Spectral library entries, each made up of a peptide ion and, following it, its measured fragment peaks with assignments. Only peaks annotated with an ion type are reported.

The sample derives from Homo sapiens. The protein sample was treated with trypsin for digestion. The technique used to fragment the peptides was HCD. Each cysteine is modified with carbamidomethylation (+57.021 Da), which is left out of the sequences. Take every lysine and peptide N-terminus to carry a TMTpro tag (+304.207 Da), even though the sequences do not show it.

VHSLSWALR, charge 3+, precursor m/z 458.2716
110.071 (999) [H immonium]
404.284 (594) [b1]
271.175 (404) [b2++]
632.350 (383) [y5]
832.464 (238) [y7]
175.119 (225) [y1]
314.691 (188) [b3++]
376.289 (161) [a1]
305.686 (161) [b3-H2O++]
545.318 (131) [y4]
745.432 (110) [y6]
173.128 (92) [int(SL-CO)]
305.215 (87) [intact tag]
541.342 (81) [b2]
359.241 (81) [y3]
159.091 (72) [W immonium]
158.092 (61) [y1-NH3]
345.155 (58) [int(SWA)]
274.118 (54) [int(SW)]
405.743 (48) [b5-H2O++]
342.213 (43) [y3-NH3]
452.268 (36) [precursor-H2O+++]
201.123 (35) [int(SL)]
288.203 (33) [y2]
414.750 (32) [b5++]
246.123 (32) [int(SW-CO)]
969.528 (29) [y8]
225.097 (29) [int(HS)]
814.461 (28) [y7-H2O]
362.226 (28) [b4-H2O++]
185.128 (26) [int(AL)]
258.123 (25) [int(WA)]
476.260 (25) [y8-H2O++]
610.363 (24) [b3-H2O]
485.266 (24) [y8++]
952.506 (23) [y8-NH3]
951.513 (23) [y8-H2O]
112.086 (21) [R-NH3 immonium]
Certainty: confident, 99%

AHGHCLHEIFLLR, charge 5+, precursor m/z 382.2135
120.081 (999) [F immonium]
110.071 (847) [H immonium]
288.203 (570) [y2]
175.119 (425) [y1]
401.287 (316) [y3]
434.215 (305) [b5++]
490.757 (245) [b6++]
416.208 (224) [b8+++]
559.286 (210) [b7++]
373.194 (200) [b7+++]
623.808 (160) [b8++]
548.354 (147) [y4]
354.200 (108) [b4++]
376.253 (99) [b1]
271.176 (97) [y2-NH3]
158.092 (78) [y1-NH3]
257.160 (65) [b2++]
513.313 (56) [b2]
570.333 (52) [b3]
980.507 (52) [b6]
199.180 (51) [int(LL-CO)]
305.216 (44) [intact tag]
707.394 (39) [b4]
233.165 (33) [int(IF-CO)]
453.903 (29) [b9+++]
267.108 (29) [int(HE)]
227.175 (24) [int(LL)]
112.087 (23) [R-NH3 immonium]
195.087 (22) [int(HG)]
261.159 (21) [int(IF)]
249.099 (20) [int(HE-H2O)]
Certainty: confident, 99%